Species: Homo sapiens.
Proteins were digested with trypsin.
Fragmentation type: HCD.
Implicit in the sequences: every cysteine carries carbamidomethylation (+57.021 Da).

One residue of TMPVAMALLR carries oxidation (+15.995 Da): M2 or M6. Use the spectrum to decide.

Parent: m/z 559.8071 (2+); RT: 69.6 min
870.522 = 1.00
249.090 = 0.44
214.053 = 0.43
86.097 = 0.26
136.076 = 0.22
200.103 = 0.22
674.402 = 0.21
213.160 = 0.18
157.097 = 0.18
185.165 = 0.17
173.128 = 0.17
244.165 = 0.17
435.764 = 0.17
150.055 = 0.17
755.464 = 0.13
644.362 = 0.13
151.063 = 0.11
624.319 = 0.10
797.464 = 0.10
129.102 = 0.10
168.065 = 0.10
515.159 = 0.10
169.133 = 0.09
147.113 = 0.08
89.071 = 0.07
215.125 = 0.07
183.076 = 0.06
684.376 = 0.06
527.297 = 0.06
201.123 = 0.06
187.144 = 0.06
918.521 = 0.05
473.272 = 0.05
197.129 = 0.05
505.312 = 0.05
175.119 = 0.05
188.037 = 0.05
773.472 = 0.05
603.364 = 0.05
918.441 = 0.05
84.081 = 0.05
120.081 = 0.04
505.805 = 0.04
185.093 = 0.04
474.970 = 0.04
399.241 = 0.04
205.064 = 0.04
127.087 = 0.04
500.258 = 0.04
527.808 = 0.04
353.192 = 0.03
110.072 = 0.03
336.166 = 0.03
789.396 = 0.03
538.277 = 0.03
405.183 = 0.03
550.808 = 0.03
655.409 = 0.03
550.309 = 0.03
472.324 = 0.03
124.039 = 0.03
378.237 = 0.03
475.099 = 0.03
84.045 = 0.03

The modification sits at M2, so the peptide is TM(+15.99)PVAMALLR. There is a fit between b2 at 249.090, y6 at 674.402 and y8 at 870.522 and M2, and none between b2 at 249.090, y6 at 674.402 and y8 at 870.522 and M6.

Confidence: 99%
Peaks accounted for:
mz,ion
175.12,y1
472.32,y4
603.36,y5
674.40,y6
773.47,y7
870.52,y8
435.76,y8++
249.09,b2
185.09,b2-CH4SO
527.81,parent-CH4SO++
86.10,imm L/I